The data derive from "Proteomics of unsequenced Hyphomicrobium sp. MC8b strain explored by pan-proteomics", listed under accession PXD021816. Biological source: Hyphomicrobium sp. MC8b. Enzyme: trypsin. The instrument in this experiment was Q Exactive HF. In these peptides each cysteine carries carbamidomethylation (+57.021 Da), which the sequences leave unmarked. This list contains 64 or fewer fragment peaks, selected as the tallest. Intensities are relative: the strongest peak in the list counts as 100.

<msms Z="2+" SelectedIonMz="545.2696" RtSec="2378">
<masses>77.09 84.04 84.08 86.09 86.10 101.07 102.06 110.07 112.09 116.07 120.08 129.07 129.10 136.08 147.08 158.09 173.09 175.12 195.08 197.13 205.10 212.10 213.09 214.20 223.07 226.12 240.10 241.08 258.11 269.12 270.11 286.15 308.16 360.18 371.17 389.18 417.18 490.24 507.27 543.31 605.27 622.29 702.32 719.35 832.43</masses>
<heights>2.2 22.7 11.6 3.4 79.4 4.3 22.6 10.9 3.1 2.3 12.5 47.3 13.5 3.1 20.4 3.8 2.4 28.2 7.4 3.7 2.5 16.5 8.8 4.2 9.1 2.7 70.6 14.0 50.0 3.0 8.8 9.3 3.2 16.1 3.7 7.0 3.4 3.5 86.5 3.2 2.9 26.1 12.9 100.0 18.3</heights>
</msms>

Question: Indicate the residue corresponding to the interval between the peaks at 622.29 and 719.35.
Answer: A gap of 97.06 fits proline (P), residue mass 97.05.

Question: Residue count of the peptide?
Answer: Length: 9 residues.

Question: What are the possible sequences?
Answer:
- EQLPDGFQR	secure

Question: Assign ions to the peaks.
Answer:
y1: 175.12
y4: 507.27
y5: 622.29
y6: 719.35
y6^2: 360.18
y7: 832.43
b2: 258.11
y1-NH3: 158.09
y2-NH3: 286.15
y4-NH3: 490.24
y5-NH3: 605.27
y6-NH3: 702.32
b2-H2O: 240.10
b2-NH3: 241.08
a1: 102.06
internal GF: 205.10
internal PD: 213.09
internal PDG: 270.11
internal PDGF: 417.18
Imm-E-H2O: 84.04
Imm-L/I: 86.10
Imm-Q: 101.07
Imm-R-NH3: 112.09
Imm-F: 120.08

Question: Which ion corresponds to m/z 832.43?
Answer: The ion y7 gives the peak at m/z 832.43; it corresponds to the last 7 residues (LPDGFQR), charge 1+.

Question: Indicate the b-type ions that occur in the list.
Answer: b2.

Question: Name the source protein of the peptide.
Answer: Acetyl-coenzyme A carboxylase carboxyl transferase subunit beta (accD, A0A1I7MV32, Hyphomicrobium facile), residues 243 to 251 (not unique: other genes encoding it, 1).